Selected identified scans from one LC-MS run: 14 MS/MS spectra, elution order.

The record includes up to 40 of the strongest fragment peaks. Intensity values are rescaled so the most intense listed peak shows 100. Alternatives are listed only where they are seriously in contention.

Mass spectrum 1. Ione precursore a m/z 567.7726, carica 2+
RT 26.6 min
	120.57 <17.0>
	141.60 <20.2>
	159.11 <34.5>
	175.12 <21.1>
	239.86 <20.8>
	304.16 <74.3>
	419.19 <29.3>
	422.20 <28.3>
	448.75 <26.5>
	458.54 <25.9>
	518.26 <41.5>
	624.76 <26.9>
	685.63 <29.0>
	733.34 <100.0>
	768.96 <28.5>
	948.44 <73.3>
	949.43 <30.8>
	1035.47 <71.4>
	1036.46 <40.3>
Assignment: VSSQSQVDER
Match confidence: confident, 99%
Not ruled out: -
Modified residues: none; Formula: C44H75N15O20; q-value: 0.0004
Marked peaks:
y6+ 733.34
y2+ 304.16
y8+ 948.44
y9+ 1035.47
y4+ 518.26
a2+ 159.11
y3+ 419.19
y7-H2O++ 422.20
y1+ 175.12

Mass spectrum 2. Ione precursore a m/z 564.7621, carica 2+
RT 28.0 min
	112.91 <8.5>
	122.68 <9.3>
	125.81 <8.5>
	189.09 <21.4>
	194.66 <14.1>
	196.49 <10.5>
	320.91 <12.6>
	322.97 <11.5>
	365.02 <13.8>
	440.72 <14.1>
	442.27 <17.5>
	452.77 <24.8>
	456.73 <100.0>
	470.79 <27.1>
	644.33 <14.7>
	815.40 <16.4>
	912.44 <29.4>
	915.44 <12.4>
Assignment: SEPGNSDTPPK
Match confidence: fairly confident, 90%
Not ruled out: -
Modified residues: none; Formula: C46H73N13O20; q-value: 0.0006
Marked peaks:
y9++ 456.73
y9+ 912.44
a2+ 189.09
y4+ 442.27
y8+ 815.40
y6+ 644.33

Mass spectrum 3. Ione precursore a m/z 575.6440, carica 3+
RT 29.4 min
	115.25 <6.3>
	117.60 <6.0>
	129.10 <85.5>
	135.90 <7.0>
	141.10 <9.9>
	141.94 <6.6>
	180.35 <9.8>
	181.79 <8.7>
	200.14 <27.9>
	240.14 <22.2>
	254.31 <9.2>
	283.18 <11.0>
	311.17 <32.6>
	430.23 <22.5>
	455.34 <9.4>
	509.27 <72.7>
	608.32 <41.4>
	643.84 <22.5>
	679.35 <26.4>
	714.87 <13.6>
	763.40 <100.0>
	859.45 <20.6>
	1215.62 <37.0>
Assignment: AKPAAAPASTPQKTEEK
Match confidence: fairly confident, 90%
Not ruled out: -
Modified residues: none; Formula: C74H125N21O26; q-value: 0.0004
Marked peaks:
y15++ 763.40
y1-H2O+ 129.10
y15+++ 509.27
y11++ 608.32
y11+ 1215.62
internal PAAA 311.17
b2+ 200.14
y13++ 679.35
y12++ 643.84
y7++ 430.23
internal PAA 240.14
y7+ 859.45
y14++ 714.87

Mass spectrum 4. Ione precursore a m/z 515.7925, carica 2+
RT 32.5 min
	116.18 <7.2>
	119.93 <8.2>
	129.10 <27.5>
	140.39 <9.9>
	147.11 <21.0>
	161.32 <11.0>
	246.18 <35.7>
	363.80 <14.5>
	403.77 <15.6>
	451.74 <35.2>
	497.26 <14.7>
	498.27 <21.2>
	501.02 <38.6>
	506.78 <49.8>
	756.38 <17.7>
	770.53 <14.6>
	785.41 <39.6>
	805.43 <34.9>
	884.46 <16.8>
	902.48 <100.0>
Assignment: KPTTEVEVK
Match confidence: confident, 99%
Not ruled out: -
Modified residues: none; Formula: C45H79N11O16; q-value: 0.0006
Marked peaks:
y8+ 902.48
precursor-H2O++ 506.78
b7+ 785.41
y2+ 246.18
y8++ 451.74
y7+ 805.43
y1-H2O+ 129.10
y1+ 147.11
b8+ 884.46

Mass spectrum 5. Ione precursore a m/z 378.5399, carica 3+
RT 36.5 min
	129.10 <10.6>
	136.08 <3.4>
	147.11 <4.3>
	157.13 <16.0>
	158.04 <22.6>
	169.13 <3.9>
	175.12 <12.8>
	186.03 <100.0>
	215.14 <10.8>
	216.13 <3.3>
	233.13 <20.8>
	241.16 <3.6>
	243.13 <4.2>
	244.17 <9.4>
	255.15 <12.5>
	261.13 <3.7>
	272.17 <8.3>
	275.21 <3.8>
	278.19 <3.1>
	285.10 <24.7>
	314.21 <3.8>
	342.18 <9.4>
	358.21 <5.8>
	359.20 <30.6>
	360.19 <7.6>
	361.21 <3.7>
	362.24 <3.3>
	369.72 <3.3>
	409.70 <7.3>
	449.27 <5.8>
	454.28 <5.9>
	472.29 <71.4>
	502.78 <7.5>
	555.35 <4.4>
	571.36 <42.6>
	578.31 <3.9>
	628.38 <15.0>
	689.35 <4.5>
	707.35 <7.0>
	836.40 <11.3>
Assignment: ALLEEESSKK
Match confidence: fairly confident, 90%
Not ruled out: -
Modified residues: none; Formula: C48H84N12O19; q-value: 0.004
Marked peaks:
a2+ 157.13
y7+ 836.40
y1-H2O+ 129.10
y7-H2O++ 409.70
y6+ 707.35
y4+ 449.27
y6-H2O+ 689.35
y1+ 147.11
y5+ 578.31
y2+ 275.21
y4-H2O++ 216.13
y3+ 362.24

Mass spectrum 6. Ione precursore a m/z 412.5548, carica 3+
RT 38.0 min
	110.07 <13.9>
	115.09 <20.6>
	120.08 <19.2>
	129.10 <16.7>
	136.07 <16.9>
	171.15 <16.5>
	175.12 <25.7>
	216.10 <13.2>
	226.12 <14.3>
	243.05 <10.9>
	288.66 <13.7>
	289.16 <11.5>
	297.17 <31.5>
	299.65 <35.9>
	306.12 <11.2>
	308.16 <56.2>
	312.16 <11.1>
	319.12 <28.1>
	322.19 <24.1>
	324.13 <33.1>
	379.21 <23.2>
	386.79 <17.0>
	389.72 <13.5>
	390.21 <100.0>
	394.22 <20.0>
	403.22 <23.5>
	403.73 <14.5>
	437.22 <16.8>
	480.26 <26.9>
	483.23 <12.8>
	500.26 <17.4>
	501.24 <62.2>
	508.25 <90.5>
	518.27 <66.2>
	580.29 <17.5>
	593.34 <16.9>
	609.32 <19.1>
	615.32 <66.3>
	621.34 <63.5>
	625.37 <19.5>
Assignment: ALHGEIPQSQR
Match confidence: confident, 99%
Not ruled out: -
Modified residues: none; Formula: C52H86N18O17; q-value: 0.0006
Marked peaks:
y3+ 390.21
b5+ 508.25
y5+ 615.32
y4+ 518.27
b6+ 621.34
y4-NH3+ 501.24
y5++ 308.16
y5-NH3++ 299.65
internal HGE 324.13
a5+ 480.26
y1+ 175.12
b3+ 322.19
b4+ 379.21
y4-H2O+ 500.26
a6+ 593.34
internal LHGE 437.22
internal PQ 226.12
Imm-H 110.07
internal QS 216.10
internal HGE-H2O 306.12

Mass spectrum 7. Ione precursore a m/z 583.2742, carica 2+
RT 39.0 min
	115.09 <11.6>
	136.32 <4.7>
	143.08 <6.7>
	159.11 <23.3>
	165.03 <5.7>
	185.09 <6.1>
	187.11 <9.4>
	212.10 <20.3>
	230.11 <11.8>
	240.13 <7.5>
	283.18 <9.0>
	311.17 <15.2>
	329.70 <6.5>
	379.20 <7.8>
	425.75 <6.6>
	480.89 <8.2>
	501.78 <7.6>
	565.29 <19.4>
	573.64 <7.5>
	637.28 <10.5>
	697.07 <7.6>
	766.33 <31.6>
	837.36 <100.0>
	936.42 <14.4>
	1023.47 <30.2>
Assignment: AASVAEEETMK
Match confidence: confident, 99%
Not ruled out: -
Modified residues: none; Formula: C47H80N12O20S; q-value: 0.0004
Marked peaks:
y7+ 837.36
y6+ 766.33
y9+ 1023.47
internal SV-CO 159.11
b3-H2O+ 212.10
b4-H2O+ 311.17
y8+ 936.42
b3+ 230.11
a2+ 115.09
y5+ 637.28
internal SV 187.11
y3+ 379.20
b2+ 143.08

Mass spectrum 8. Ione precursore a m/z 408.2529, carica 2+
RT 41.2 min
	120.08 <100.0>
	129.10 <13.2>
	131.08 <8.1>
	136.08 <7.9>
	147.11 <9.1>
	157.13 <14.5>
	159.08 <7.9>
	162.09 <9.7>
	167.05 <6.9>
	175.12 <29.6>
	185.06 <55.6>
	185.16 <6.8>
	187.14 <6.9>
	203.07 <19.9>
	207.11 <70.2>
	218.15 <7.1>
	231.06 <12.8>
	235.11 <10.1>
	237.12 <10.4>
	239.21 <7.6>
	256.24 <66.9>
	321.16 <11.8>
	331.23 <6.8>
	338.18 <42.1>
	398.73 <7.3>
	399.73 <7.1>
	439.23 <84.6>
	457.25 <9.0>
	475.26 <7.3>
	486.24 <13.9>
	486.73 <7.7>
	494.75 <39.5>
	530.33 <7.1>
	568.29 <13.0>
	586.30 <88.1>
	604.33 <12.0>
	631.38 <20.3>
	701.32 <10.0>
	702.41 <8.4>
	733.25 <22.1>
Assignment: LATGAALAK
Match confidence: fairly confident, 90%
Not ruled out: -
Modified residues: none; Formula: C36H66N10O11; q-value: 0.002
Marked peaks:
y7+ 631.38
a2+ 157.13
y1-H2O+ 129.10
y1+ 147.11
y8+ 702.41
y6+ 530.33
y2+ 218.15
y3+ 331.23

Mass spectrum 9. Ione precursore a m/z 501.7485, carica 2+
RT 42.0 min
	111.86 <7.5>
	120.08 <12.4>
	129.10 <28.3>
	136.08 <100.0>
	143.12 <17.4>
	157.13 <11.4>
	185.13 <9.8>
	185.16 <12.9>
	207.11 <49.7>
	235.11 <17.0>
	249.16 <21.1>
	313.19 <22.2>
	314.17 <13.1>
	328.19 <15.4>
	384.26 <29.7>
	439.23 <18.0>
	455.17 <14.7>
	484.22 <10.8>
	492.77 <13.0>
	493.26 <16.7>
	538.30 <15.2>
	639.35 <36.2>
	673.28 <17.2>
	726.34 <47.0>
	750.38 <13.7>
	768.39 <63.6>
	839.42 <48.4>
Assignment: YAETVTYR
Match confidence: confident, 99%
Not ruled out: -
Modified residues: none; Formula: C45H67N11O15; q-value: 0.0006
Marked peaks:
Imm-Y 136.08
y6+ 768.39
a2+ 207.11
y7+ 839.42
y5+ 639.35
y3+ 439.23
b2+ 235.11
y4+ 538.30
y6-H2O+ 750.38

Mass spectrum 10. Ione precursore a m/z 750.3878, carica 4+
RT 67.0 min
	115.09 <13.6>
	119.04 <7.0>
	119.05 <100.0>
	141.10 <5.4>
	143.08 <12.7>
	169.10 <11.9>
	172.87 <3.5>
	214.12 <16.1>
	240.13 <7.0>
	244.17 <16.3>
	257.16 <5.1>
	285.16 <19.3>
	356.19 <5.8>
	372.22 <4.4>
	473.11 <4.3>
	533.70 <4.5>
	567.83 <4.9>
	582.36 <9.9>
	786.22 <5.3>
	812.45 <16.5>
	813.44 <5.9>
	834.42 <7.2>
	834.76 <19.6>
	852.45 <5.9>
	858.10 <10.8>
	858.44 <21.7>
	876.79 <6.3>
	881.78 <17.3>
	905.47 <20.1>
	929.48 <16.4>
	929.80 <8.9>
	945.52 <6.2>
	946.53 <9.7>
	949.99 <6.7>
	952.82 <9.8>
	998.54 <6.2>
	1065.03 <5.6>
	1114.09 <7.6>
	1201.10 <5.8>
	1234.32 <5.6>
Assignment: AAAAAAATSSVEVKEEKQEESVTEPLQPK
Match confidence: fairly confident, 90%
Not ruled out: -
Modified residues: none; Formula: C127H212N34O49; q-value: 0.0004
Marked peaks:
y23+++ 13C 858.44
y25+++ 905.47
y22+++ 13C 834.76
b4+ 285.16
y24+++ 881.78
y7+ 812.45
y2+ 244.17
b3+ 214.12
a2+ 115.09
b2+ 143.08
y23+++ 858.10
y5+ 582.36
y27+++ 952.82
y22+++ 834.42
y16++ 949.99
y9+ 998.54
b5+ 356.19
a4+ 257.16
y3+ 372.22

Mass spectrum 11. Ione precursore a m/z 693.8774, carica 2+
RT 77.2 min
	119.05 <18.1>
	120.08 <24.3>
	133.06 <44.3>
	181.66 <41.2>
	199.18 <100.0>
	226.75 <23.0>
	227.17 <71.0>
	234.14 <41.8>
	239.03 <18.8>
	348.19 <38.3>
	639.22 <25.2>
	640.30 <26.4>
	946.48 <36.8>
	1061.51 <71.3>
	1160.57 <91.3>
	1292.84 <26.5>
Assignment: ILVDENEILNSK
Match confidence: fairly confident, 90%
Not ruled out: -
Modified residues: none; Formula: C60H103N15O22; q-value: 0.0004
Marked peaks:
a2+ 199.18
y10+ 1160.57
y9+ 1061.51
b2+ 227.17
y2+ 234.14
y3+ 348.19
y8+ 946.48

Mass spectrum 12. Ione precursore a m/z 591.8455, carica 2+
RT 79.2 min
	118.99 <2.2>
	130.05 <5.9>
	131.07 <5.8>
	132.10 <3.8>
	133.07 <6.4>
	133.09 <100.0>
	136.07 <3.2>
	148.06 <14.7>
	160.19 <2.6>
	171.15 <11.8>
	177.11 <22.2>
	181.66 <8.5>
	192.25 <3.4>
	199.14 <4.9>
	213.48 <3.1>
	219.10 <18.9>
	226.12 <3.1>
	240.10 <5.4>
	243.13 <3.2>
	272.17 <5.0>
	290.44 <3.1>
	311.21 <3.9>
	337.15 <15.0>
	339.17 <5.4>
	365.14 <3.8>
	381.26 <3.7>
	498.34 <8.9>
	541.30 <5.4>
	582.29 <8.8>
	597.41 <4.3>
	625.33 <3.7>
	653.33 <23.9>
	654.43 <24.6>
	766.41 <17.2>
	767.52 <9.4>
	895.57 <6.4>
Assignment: ASEQLGVILPR
Match confidence: confident, 99%
Not ruled out: -
Modified residues: none; Formula: C52H91N15O16; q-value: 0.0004
Marked peaks:
y6+ 654.43
y7+ 767.52
y4+ 498.34
y8+ 895.57
y2+ 272.17
y5+ 597.41

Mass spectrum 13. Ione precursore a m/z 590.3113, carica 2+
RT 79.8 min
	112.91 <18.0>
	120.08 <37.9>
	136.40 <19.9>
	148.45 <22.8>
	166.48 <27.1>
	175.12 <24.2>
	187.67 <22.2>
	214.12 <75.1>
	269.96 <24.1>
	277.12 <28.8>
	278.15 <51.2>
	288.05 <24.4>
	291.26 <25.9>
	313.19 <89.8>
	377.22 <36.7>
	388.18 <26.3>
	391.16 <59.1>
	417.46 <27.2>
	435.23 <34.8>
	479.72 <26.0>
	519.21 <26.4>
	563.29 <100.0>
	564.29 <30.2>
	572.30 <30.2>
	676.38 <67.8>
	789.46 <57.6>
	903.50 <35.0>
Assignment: FENLLGAPYR
Match confidence: confident, 99%
Not ruled out: -
Modified residues: none; Formula: C55H82N14O15; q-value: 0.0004
Marked peaks:
y5+ 563.29
y6+ 676.38
b3+ 391.16
y7+ 789.46
Imm-F 120.08
y8+ 903.50
y3+ 435.23
b2+ 277.12
y1+ 175.12

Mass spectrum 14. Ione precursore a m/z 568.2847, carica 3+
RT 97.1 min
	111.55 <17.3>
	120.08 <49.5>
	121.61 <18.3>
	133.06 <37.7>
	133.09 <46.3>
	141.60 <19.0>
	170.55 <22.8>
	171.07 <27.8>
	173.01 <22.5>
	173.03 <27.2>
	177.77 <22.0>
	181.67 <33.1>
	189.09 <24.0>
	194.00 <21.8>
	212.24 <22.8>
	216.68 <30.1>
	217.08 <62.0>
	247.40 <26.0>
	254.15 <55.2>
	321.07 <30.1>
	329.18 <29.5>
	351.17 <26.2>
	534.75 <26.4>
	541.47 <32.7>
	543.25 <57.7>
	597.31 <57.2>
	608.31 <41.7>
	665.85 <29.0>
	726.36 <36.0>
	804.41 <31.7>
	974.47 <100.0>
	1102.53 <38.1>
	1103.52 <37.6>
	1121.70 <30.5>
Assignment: TDGTLLQTFEGHLDR
Match confidence: fairly confident, 90%
Not ruled out: -
Modified residues: none; Formula: C73H115N21O26; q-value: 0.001
Marked peaks:
y8+ 974.47
b2+ 217.08
y9-NH3++ 543.25
y5+ 597.31
Imm-F 120.08
y10++ 608.31
y9+ 1102.53
y6+ 726.36
a2+ 189.09

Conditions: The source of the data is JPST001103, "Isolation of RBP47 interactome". Sample organism: Arabidopsis thaliana. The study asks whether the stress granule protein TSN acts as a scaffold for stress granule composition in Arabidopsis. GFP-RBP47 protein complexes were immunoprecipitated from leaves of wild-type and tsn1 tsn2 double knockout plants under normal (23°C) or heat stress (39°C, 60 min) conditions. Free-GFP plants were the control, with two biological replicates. Leaf extracts immunoprecipitated with anti-GFP magnetic beads (µMACS), on-bead trypsin digestion, stage-tip desalting; nanoLC C18 (Waters BEH, 25 cm) on Orbitrap Eclipse, DDA HCD, label-free iBAQ quantification in MaxQuant. The sample: material: leaf; extract: anti-GFP immunoprecipitate, on-bead tryptic digest. The peptides come from proteins digested with trypsin.